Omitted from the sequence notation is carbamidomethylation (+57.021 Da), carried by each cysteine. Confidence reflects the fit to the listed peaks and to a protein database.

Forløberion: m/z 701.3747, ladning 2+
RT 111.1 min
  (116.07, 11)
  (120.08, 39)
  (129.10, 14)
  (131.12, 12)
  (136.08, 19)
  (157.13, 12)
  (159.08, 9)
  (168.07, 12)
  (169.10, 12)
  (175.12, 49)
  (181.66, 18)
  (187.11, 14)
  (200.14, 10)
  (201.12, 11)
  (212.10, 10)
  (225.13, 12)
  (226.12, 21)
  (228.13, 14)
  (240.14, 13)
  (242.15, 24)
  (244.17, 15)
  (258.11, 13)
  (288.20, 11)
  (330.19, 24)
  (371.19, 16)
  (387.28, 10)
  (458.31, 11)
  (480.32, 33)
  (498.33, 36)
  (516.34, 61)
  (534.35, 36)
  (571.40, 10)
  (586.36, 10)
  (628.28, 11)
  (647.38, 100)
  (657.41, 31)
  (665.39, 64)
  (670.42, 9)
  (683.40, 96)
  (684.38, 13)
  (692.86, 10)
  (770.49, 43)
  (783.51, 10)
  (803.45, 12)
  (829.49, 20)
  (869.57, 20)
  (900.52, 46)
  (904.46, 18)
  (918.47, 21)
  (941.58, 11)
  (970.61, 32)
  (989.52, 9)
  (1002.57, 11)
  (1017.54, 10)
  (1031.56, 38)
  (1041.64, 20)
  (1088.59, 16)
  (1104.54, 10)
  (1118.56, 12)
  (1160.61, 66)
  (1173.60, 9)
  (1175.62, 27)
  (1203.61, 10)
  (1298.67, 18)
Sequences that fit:
1) LQEMAEELAVLR, probability 99%
Modifications: none
Theoretical neutral mass: 1400.7334 Da
Mass error: +1.1 ppm
Explained intensity: 22%
Cleavages seen: 9 of 11
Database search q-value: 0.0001
Species: Mycobacterium tuberculosis
Precursor neutral mass: 1400.735 Da
Peak assignments:
175.12 y1
225.13 b2-NH3
242.15 b2
288.20 y2
371.19 b3
387.28 y3
458.31 y4
571.40 y5
692.86 precursor-NH3^2
829.49 y7
900.52 y8
1031.56 y9
1160.61 y10

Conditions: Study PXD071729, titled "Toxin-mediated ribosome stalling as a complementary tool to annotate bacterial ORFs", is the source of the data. Sample source (organism): Mycobacterium tuberculosis H37Rv. Digestion enzyme: trypsin. Instrument = Orbitrap Eclipse.